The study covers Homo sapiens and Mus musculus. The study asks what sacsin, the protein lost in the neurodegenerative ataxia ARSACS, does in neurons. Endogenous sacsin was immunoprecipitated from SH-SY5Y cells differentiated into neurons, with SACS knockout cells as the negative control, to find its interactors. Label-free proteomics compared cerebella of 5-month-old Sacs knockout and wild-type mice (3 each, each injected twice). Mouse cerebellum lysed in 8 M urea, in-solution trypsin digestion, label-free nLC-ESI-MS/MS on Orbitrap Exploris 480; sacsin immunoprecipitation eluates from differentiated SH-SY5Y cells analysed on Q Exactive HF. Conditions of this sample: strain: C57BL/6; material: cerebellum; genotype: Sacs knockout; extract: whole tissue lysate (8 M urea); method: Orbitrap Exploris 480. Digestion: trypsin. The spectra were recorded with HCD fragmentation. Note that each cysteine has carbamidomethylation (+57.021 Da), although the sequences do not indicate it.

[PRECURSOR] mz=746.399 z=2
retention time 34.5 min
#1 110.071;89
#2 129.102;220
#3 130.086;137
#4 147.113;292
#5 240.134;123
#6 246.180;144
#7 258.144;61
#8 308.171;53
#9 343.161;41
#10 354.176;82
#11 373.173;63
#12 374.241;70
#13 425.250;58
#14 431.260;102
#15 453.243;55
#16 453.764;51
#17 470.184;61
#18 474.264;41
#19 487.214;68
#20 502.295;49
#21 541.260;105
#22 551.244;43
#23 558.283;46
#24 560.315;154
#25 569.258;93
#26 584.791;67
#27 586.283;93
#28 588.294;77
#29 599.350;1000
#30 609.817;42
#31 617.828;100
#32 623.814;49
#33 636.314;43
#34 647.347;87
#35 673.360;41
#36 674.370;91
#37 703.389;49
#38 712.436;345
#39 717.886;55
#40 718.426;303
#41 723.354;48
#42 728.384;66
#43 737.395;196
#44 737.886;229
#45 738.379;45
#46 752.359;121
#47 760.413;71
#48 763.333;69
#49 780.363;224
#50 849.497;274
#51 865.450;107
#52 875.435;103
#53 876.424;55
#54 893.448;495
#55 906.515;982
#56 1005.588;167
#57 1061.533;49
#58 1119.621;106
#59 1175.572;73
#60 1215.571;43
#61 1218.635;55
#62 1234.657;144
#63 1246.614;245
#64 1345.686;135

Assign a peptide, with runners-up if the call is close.
GSLDNVGHLPAGGAVK
Confidence: 99%
Alternatives: none in contention

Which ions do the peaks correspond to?
599.350 y7+ | 906.515 y10+ | 893.448 b9+ | 712.436 y8+ | 147.113 y1+ | 849.497 y9+ | 1246.614 b14+ | 737.886 prec-NH3++ | 780.363 b8+ | 129.102 y1-H2O+ | 737.395 prec-H2O++ | 1005.588 y11+ | 560.315 y12++ | 246.180 y2+ | 1234.657 y13+ | 130.086 y1-NH3+ | 1345.686 b15+ | 240.134 b3-H2O+ | 865.450 a9+ | 1119.621 y12+ | 875.435 b9-H2O+ | 431.260 y5+ | 617.828 y13++ | 586.283 b6+ | 569.258 b6-NH3+ | 674.370 y14++ | 110.071 Imm-H | 354.176 int PAGGA | 588.294 b13++ | 1175.572 b13+ | 374.241 y4+ | 763.333 b8-NH3+ | 487.214 b5+ | 373.173 b4+ | 258.144 b3+ | 470.184 b5-NH3+ | 425.250 y9++ | 453.243 int PAGGAV | 876.424 b9-NH3+ | 717.886 y15++ | 308.171 int GHL | 453.764 y10++ | 1061.533 b11+ | 623.814 b14++ | 502.295 y6+ | 343.161 int LDN

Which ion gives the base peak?
The identity of the m/z 599.350 peak is y7+: the last 7 residues (PAGGAVK), charge 1+.

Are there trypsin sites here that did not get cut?
There are none.